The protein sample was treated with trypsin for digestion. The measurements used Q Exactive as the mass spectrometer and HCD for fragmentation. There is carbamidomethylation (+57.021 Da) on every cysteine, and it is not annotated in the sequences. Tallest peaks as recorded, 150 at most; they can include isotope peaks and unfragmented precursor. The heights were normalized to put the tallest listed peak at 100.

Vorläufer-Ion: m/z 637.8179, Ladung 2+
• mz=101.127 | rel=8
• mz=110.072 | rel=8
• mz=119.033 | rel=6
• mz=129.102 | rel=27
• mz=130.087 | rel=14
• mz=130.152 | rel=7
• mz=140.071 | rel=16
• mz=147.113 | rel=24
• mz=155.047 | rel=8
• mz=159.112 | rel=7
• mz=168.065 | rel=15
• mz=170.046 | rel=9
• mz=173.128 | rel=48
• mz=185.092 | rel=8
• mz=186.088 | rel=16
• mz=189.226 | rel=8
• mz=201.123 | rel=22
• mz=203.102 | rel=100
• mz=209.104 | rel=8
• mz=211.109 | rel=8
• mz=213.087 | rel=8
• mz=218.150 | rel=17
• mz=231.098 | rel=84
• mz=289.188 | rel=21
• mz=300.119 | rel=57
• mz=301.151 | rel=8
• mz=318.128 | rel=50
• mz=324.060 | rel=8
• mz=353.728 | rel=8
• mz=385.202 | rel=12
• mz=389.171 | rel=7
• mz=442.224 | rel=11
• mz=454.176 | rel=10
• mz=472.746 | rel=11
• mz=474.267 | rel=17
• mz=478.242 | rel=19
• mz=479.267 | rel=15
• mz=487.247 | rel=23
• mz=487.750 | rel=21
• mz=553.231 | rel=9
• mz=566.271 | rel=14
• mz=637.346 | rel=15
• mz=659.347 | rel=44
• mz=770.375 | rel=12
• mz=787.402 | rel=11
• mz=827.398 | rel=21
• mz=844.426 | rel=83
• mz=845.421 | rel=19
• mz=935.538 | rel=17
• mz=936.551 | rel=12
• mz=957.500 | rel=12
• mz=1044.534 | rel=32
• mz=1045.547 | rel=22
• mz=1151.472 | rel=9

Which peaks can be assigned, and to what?
m/z 129.102: y1-H2O
m/z 130.087: y1-NH3
m/z 147.113: y1
m/z 186.088: internal GQ
m/z 201.123: y2-NH3
m/z 203.102: a2
m/z 213.087: b2-H2O
m/z 218.150: y2
m/z 231.098: b2
m/z 289.188: y3
m/z 300.119: b3-H2O
m/z 318.128: b3
m/z 474.267: y5
m/z 659.347: y7
m/z 770.375: y8-NH3
m/z 787.402: y8
m/z 827.398: y9-NH3
m/z 844.426: y9
m/z 957.500: y10
m/z 1044.534: y11
m/z 1045.547: y11 isotope

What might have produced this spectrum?
TESLGQGQGQAAK
How sure: 0.99
Lower-ranked matches: none in contention

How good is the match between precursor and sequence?
Calculation gives m/z 637.8204, hence an error of -3.9 ppm.

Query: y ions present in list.
y1, y2, y3, y5, y7, y8, y9, y10 and y11.

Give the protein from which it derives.
Apolipoprotein A-II (LOC106605687, A0A1S3RYP1), residues 101 to 113.

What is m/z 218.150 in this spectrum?
You are looking at y2 at m/z 218.150, which corresponds to the last 2 residues (AK), charge 1+.